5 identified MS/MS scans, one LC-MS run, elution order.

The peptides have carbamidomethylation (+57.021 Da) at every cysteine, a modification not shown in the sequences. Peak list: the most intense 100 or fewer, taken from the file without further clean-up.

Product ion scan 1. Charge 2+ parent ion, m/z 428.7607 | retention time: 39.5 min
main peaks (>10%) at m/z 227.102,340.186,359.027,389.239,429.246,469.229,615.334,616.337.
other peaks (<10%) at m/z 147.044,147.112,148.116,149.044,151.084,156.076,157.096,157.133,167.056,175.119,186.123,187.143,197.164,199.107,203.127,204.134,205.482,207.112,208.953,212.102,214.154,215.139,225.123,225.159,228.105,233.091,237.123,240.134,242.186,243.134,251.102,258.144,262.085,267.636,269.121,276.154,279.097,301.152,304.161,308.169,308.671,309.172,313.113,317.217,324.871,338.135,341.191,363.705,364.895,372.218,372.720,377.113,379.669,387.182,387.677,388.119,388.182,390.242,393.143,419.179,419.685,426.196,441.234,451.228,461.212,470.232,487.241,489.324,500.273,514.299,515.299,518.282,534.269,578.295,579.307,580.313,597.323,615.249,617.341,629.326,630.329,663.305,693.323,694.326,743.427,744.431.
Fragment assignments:
mz,ion
147.112,y1 +K
276.154,y2 +E
389.239,y3 +L
518.282,y4 +E
615.334,y5 +P
308.169,y5²⁺
743.427,y6 +K
372.218,y6²⁺
242.186,b2 +IK
258.144,y2-H2O
500.273,y4-H2O
597.323,y5-H2O
363.705,y6-NH3²⁺
225.159,b2-NH3
199.107,PE-CO internal
215.139,EL-CO internal
225.123,EL-H2O internal
227.102,PE internal
243.134,EL internal
340.186,PEL internal
469.229,PELE internal
148.116,y1 iso1
228.105,PE internal iso1
308.671,y5²⁺ iso1
309.172,y5²⁺ iso2
341.191,PEL internal iso1
372.720,y6²⁺ iso1
390.242,y3 iso1
470.232,PELE internal iso1
616.337,y5 iso1
617.341,y5 iso2
744.431,y6 iso1
Possible sequences: {"IKPELEK": "99%"}
Elemental formula: C39H69N9O12
Theoretical neutral mass: 855.5066 Da
Explained intensity: 68%
Taxon: Bdellovibrio bacteriovorus
Neutral mass: 855.507 Da

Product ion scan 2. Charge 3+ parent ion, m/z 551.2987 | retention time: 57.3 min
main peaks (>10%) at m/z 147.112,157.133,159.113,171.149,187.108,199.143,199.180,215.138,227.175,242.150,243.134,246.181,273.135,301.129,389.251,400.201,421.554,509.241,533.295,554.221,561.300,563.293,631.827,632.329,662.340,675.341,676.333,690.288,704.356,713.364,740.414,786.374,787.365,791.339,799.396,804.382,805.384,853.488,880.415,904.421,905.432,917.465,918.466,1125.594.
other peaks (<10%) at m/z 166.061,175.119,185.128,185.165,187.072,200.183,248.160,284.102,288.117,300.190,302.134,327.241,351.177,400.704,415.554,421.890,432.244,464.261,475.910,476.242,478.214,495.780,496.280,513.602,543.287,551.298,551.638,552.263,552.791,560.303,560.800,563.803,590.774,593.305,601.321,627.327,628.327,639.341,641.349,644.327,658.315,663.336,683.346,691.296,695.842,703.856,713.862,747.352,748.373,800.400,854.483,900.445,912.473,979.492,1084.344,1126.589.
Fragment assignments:
mz,ion
147.112,y1 +K
246.181,y2 +V
432.244,y4 +GE
533.295,y5 +T
662.340,y6 +E
799.396,y7 +H
400.201,y7²⁺
912.473,y8 +I
1125.594,y11 +GGV
563.293,y11²⁺
631.827,y12²⁺ +H
421.554,y12³⁺
713.364,y13²⁺ +Y
475.910,y13³⁺
513.602,y14³⁺ +L
227.175,b2 +LL
641.349,b6
740.414,b7 +V
853.488,b8 +I
495.780,b9²⁺ +H
560.303,b10²⁺ +E
639.341,b12²⁺ +TG
703.856,b13²⁺ +E
644.327,y6-H2O
704.356,y13-H2O²⁺
199.180,a2
551.298,prec³⁺
288.117,ETG internal
351.177,HGGV internal
200.183,a2 iso1
400.704,y7²⁺ iso1
421.890,y12³⁺ iso1
476.242,y13³⁺ iso1
496.280,b9²⁺ iso1
560.800,b10²⁺ iso1
632.329,y12²⁺ iso1
713.862,y13²⁺ iso1
800.400,y7 iso1
1126.589,y11 iso1
Possible sequences: {"LLYHGGVIHETGEVK": "99%"}
Elemental formula: C75H118N20O22
Theoretical neutral mass: 1650.8730 Da
Explained intensity: 34%
Taxon: Bdellovibrio bacteriovorus
Neutral mass: 1650.874 Da
Further peaks fit a co-eluting peptide: SVIENGDTIR (2+), giving y1 175.119, b2 187.108, b3 300.190, y3 389.251, y5 561.300, y6 675.341, y7 804.382, y8 917.465

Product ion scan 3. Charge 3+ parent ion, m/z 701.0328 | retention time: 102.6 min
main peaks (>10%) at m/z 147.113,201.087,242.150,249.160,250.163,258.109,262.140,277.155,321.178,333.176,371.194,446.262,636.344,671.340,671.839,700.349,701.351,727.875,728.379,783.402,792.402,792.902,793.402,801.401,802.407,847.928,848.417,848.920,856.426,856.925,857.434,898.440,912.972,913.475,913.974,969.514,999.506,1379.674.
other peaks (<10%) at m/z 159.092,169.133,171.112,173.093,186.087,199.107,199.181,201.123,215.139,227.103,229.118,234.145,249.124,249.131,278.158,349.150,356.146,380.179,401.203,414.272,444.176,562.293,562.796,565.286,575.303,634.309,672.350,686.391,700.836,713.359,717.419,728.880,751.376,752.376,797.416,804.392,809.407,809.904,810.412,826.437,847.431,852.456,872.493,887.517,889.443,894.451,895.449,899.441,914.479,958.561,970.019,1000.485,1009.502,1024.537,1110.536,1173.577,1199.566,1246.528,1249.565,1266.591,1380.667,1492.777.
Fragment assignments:
mz,ion
147.113,y1 +K
262.140,y2 +D
333.176,y3 +A
446.262,y4 +I
575.303,y5 +E
801.401,y7 +PE
401.203,y7²⁺
999.506,y9 +PT
671.340,y12²⁺ +GRE
727.875,y13²⁺ +L
792.402,y14²⁺ +E
856.426,y15²⁺ +Q
912.972,y16²⁺ +I
969.514,y17²⁺ +L
277.155,b2 +YL
1110.536,y10-H2O
634.309,y11-NH3²⁺
847.431,y15-H2O²⁺
249.160,a2
171.112,LG internal
199.107,PT internal
227.103,EP internal
242.150,IQ internal
258.109,QE internal
356.146,PEE internal
371.194,IQE internal
250.163,a2 iso1
278.158,b2 iso1
671.839,y12²⁺ iso1
728.379,y13²⁺ iso1
728.880,y13²⁺ iso2
792.902,y14²⁺ iso1
793.402,y14²⁺ iso2
802.407,y7 iso1
856.925,y15²⁺ iso1
857.434,y15²⁺ iso2
913.475,y16²⁺ iso1
913.974,y16²⁺ iso2
914.479,y16²⁺ iso3
970.019,y17²⁺ iso1
Possible sequences: {"YLIQELGREPTPEEIADK": "99%"}
Elemental formula: C93H149N23O32
Theoretical neutral mass: 2100.0739 Da
Explained intensity: 62%
Taxon: Bdellovibrio bacteriovorus
Neutral mass: 2100.077 Da

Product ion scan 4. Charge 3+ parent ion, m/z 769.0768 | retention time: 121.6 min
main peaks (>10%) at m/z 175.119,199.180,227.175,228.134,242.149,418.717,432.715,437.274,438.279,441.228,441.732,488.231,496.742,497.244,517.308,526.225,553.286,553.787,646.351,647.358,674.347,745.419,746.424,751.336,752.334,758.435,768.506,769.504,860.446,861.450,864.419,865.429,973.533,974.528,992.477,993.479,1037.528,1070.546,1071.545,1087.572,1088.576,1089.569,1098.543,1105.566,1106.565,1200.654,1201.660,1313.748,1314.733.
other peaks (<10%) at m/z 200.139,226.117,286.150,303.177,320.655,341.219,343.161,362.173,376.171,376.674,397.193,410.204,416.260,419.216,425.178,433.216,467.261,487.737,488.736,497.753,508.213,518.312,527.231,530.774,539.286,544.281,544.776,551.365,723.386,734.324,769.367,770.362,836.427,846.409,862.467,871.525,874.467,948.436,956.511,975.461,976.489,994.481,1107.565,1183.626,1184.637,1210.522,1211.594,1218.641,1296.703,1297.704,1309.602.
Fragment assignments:
mz,ion
175.119,y1 +R
303.177,y2 +Q
416.260,y3 +L
517.308,y4 +T
646.351,y5 +E
745.419,y6 +V
860.446,y7 +D
973.533,y8 +L
1087.572,y9 +N
1200.654,y10 +L
1313.748,y11 +L
425.178,b4
526.225,b5 +T
751.336,b7 +PQ
376.171,b7²⁺
864.419,b8 +L
432.715,b8²⁺
992.477,b9 +Q
496.742,b9²⁺
1105.566,b10 +L
553.286,b10²⁺
1218.641,b11 +L
723.386,b13²⁺ +NL
286.150,y2-NH3
956.511,y8-NH3
1070.546,y9-NH3
1183.626,y10-NH3
1296.703,y11-NH3
508.213,b5-H2O
846.409,b8-H2O
487.737,b9-H2O²⁺
488.231,b9-NH3²⁺
544.776,b10-NH3²⁺
836.427,a8
199.180,LL-CO internal
200.139,LN-CO internal
226.117,PQ internal
227.175,LL internal
228.134,LN internal
242.149,QL internal
341.219,LLN internal
343.161,NLD internal
467.261,PQLQ internal
376.674,b7²⁺ iso1
433.216,b8²⁺ iso1
488.736,b9-NH3²⁺ iso1
497.244,b9²⁺ iso1
518.312,y4 iso1
527.231,b5 iso1
553.787,b10²⁺ iso1
647.358,y5 iso1
746.424,y6 iso1
752.334,b7 iso1
861.450,y7 iso1
865.429,b8 iso1
974.528,y8 iso1
993.479,b9 iso1
994.481,b9 iso2
1071.545,y9-NH3 iso1
1088.576,y9 iso1
1106.565,b10 iso1
1107.565,b10 iso2
1184.637,y10-NH3 iso1
1201.660,y10 iso1
1297.704,y11-NH3 iso1
Possible sequences: {"ASEHTPQLQLLNLDVETLQR": "99%"}
Elemental formula: C99H165N29O34
Theoretical neutral mass: 2304.2074 Da
Explained intensity: 78%
Taxon: Bdellovibrio bacteriovorus
Neutral mass: 2304.209 Da

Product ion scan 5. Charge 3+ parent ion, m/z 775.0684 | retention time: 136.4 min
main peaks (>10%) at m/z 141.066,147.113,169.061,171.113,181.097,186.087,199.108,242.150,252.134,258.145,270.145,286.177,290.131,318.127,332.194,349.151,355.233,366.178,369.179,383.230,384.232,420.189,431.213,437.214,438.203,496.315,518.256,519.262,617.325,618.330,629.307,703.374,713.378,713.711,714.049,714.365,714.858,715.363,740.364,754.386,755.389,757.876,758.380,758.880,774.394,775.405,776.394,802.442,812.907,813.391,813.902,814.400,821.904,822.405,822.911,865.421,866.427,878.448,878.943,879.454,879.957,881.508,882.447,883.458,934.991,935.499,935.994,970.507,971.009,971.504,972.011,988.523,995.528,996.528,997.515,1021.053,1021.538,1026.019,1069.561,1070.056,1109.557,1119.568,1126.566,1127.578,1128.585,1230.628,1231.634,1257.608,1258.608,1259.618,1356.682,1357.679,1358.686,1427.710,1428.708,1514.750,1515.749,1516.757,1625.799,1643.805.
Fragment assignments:
mz,ion
147.113,y1 +K
332.194,y3 +NA
518.256,y5 +GE
617.325,y6 +V
754.386,y7 +H
882.447,y8 +Q
995.528,y9 +L
1126.566,y10 +M
1257.608,y11 +M
629.307,y11²⁺
1356.682,y12 +V
1427.710,y13 +A
714.365,y13²⁺
1514.750,y14 +S
757.876,y14²⁺
821.904,y15²⁺ +Q
878.448,y16²⁺ +L
934.991,y17²⁺ +L
970.507,y18²⁺ +A
1069.561,y20²⁺ +PT
713.378,y20³⁺
186.087,b2 +AN
369.179,y7-NH3²⁺
865.421,y8-NH3
812.907,y15-H2O²⁺
813.391,y15-NH3²⁺
169.061,b2-NH3
366.178,b4-H2O
437.214,b5-H2O
438.203,b5-NH3
171.113,AV internal
181.097,PT-H2O internal
199.108,PT internal
242.150,LQ internal
252.134,PTA-H2O internal
258.145,SAV internal
270.145,PTA internal
286.177,TAL internal
355.233,LLQ internal
383.230,PTAL internal
496.315,PTALL internal
384.232,PTAL internal iso1
519.262,y5 iso1
618.330,y6 iso1
713.711,y20³⁺ iso1
714.049,y20³⁺ iso2
755.389,y7 iso1
758.380,y14²⁺ iso1
758.880,y14²⁺ iso2
822.405,y15²⁺ iso1
822.911,y15²⁺ iso2
866.427,y8-NH3 iso1
878.943,y16²⁺ iso1
935.499,y17²⁺ iso1
935.994,y17²⁺ iso2
971.009,y18²⁺ iso1
971.504,y18²⁺ iso2
972.011,y18²⁺ iso3
996.528,y9 iso1
1070.056,y20²⁺ iso1
1127.578,y10 iso1
1128.585,y10 iso2
1258.608,y11 iso1
1259.618,y11 iso2
1357.679,y12 iso1
1358.686,y12 iso2
1428.708,y13 iso1
1515.749,y14 iso1
1516.757,y14 iso2
Possible sequences: {"ANPTALLQSAVMMLQHVGENAK": "99%"}
Elemental formula: C99H167N29O31S2
Theoretical neutral mass: 2322.1824 Da
Explained intensity: 81%
Taxon: Bdellovibrio bacteriovorus
Neutral mass: 2322.183 Da

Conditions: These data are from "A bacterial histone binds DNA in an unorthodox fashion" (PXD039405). The sample: organism: Bdellovibrio bacteriovorus; material: cells; extract: whole cell extract; method: Q Exactive, HCD, 120 min gradient. Digestion was done with trypsin. MS2 fragmentation method: HCD.